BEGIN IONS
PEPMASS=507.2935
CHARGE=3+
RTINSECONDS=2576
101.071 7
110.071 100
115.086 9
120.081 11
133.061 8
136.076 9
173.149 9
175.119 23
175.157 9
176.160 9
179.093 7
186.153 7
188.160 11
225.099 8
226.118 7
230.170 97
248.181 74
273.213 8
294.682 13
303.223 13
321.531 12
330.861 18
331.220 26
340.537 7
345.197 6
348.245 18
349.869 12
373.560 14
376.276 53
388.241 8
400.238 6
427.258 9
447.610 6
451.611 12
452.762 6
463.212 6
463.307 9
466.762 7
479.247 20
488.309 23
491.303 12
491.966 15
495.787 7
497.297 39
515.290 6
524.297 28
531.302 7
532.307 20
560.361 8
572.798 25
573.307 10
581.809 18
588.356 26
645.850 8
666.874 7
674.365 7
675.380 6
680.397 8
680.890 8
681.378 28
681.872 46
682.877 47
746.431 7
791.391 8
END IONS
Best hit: [TMT6plex]-YRPQASPDK[TMT6plex] (near certain, 98%)
Chemical formula: C62[13C]8H112N16[15N]2O19
Mass error: +1.7 ppm
Share of listed intensity explained: 25%
Cleavages seen: 4 of 8
Source protein: Apolipoprotein B (APOB, E1BNR0)
Taxon: Bos taurus
Precursor neutral mass: 1518.859 Da
Ion assignments: {"376.276": "y1 +K[TMT6plex]", "491.303": "y2 +D", "588.356": "y3 +P", "294.682": "y3^2", "746.431": "y5 +AS", "466.762": "b6^2", "515.290": "b7^2 +P", "572.798": "b8^2 +D", "532.307": "b2-17", "101.071": "immonium Q", "136.076": "immonium Y", "230.170": "tag ion"}

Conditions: The analysed material came from Bos taurus. Recorded for this sample: material: serum; time: 12-24 h after calving; mixed groups: retained placenta and physiologic puerperium samples plus pooled internal standard. Proteolytic enzyme: trypsin. Note that the instrument was Q Exactive.